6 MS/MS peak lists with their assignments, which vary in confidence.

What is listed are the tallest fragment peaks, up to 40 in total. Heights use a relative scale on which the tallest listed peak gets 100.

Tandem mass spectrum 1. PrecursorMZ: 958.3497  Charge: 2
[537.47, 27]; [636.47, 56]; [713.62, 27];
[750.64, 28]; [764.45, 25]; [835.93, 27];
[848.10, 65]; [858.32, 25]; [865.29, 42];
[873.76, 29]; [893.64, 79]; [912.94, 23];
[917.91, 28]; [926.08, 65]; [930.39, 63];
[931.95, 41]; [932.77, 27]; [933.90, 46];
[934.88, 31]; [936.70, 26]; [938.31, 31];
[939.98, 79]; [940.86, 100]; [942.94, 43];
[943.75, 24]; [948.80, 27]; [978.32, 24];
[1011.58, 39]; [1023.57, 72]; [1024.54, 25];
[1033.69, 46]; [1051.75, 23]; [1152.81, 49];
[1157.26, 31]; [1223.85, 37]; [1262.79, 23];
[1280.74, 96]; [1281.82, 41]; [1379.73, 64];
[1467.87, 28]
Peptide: DYEEVGAESADDADDGEE (confidence 99%)
Theoretical neutral mass: 1914.6763 Da
Cleavages seen: 9 of 17
Peak assignments: 1280.74 (y13), 893.64 (b8), 1023.57 (y10), 1379.73 (y14), 636.47 (b5), 1152.81 (y11), 1033.69 (b10-H2O), 865.29 (y8), 1223.85 (y12), 1467.87 (b14), 750.64 (y7), 537.47 (b4), 936.70 (y9), 1024.54 (y10 iso1), 764.45 (b7), 1051.75 (b10), 1262.79 (y13-H2O)

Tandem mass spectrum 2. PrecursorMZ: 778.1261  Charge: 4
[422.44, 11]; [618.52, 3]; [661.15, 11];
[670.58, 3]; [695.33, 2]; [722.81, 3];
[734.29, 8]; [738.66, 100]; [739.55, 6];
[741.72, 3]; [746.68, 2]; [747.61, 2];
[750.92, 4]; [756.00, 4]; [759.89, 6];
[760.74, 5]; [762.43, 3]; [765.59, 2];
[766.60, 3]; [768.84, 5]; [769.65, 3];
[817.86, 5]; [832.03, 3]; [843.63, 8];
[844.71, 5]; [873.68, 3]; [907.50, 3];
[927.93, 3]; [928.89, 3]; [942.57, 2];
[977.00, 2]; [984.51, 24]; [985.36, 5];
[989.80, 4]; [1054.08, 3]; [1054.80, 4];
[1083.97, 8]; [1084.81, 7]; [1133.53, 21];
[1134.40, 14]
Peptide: ASPASEDIHEVVEDEQSKVDVPQQVSER with an M+2 precursor (confidence 45%); alternatively ASPASEDIHEVVEDEQ[Deamidated]SKVDVPQQVSER with an M+1 precursor (confidence 20%); alternatively other (confidence 35%)
A deamidated peptide is hard to tell from a heavier isotope of the unmodified one.
Peak assignments for the first candidate: 1133.53 (b21^2), 422.44 (y7^2), 734.29 (y19^3), 1083.97 (b20^2), 942.57 (y8)

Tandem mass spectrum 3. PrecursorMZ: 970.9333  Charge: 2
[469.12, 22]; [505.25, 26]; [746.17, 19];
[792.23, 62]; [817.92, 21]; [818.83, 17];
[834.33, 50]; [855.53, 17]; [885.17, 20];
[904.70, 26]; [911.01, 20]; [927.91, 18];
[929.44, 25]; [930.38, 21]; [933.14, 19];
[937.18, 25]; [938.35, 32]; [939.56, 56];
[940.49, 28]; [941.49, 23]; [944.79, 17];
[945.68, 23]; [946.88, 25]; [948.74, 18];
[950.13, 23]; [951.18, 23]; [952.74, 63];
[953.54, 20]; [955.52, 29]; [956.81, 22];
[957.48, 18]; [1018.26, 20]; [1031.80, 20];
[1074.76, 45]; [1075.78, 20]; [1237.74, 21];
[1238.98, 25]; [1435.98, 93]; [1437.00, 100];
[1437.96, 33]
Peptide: DLEM[Oxidation]PTYTNQYVMYR with an M+1 precursor (confidence 45%); alternatively other (confidence 55%)
Peak assignments: 1437.00 (y11 iso1), 1435.98 (y11), 792.23 (y12^2), 1074.76 (y8), 505.25 (b4), 469.12 (y3), 1237.74 (y9), 1075.78 (y8 iso1)

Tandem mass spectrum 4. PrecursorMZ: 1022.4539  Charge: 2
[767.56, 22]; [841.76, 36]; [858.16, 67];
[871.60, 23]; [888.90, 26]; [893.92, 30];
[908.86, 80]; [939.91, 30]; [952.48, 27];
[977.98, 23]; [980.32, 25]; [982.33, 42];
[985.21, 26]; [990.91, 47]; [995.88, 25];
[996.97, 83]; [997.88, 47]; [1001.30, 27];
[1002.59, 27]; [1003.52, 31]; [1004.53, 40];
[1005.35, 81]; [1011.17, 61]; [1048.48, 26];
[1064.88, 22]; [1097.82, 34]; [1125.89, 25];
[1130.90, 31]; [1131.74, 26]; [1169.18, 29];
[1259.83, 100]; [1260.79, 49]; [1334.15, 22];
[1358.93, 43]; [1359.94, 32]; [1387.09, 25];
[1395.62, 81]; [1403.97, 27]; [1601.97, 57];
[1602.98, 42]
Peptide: DITLN[Deamidated]GAVEQMYDEMASR (confidence 70%); alternatively other (confidence 30%)
Peak assignments: 1259.83 (y10), 908.86 (y16^2), 858.16 (y15^2), 1601.97 (y14), 1260.79 (y10 iso1), 1358.93 (y11), 1602.98 (y14 iso1), 1359.94 (y11 iso1), 1130.90 (y9), 1002.59 (y8), 1131.74 (y9 iso1), 871.60 (y7), 767.56 (b8-H2O)

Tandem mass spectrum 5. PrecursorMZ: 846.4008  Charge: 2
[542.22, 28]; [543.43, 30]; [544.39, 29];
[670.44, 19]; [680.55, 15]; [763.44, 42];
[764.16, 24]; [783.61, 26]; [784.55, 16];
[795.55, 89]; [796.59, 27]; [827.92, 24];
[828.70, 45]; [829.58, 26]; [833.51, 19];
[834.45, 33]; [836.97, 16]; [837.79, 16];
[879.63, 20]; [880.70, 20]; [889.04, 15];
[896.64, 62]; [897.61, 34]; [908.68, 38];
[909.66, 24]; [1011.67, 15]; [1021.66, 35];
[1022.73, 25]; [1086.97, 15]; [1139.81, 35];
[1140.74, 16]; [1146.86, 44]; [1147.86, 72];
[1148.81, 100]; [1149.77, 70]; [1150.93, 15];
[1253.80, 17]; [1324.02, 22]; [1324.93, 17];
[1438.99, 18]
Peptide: NSNPEQLLDQLADSF with an M+1 precursor (confidence 99%)
Theoretical neutral mass: 1689.7846 Da
Cleavages seen: 8 of 14
Peak assignments: 795.55 (y7), 1149.77 (y10), 896.64 (b8), 908.68 (y8), 1139.81 (b10), 1021.66 (y9), 897.61 (b8 iso1), 542.22 (b5), 796.59 (y7 iso1), 783.61 (b7), 1022.73 (y9 iso1), 909.66 (y8 iso1), 1324.02 (b12), 879.63 (b8-NH3), 670.44 (b6), 1438.99 (b13), 1324.93 (b12 iso1), 836.97 (parent-H2O^2), 1140.74 (b10 iso1), 784.55 (b7 iso1), 680.55 (y6), 1011.67 (b9), 1150.93 (y10 iso1)

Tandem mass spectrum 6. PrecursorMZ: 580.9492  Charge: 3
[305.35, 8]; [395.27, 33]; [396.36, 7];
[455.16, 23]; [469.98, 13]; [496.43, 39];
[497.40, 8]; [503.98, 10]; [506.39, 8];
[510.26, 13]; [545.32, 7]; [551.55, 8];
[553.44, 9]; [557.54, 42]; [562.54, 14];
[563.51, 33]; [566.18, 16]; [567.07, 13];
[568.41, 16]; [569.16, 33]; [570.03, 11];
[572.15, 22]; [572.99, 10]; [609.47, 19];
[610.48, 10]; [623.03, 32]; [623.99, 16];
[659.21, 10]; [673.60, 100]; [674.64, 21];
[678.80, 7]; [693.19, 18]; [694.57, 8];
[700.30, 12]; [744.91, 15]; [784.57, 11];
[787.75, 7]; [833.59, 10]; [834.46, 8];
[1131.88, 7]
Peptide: FSGDDYVFSLLTGYR with an M+1 precursor (confidence 75%); alternatively other (confidence 25%)
Peak assignments: 673.60 (b12^2), 557.54 (b10-H2O^2), 496.43 (y4), 395.27 (y3), 623.03 (b11^2), 609.47 (y5), 693.19 (b13-H2O^2), 566.18 (b10^2), 469.98 (y8-H2O^2), 784.57 (b7), 610.48 (y5 iso1), 497.40 (y4 iso1), 305.35 (y5^2)

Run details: Sample organism: Selaginella moellendorffii. Protein digestion was performed with trypsin. The peptides were measured on Orbitrap Fusion Lumos. Low-resolution MS/MS; allow 0.5 m/z on fragment masses.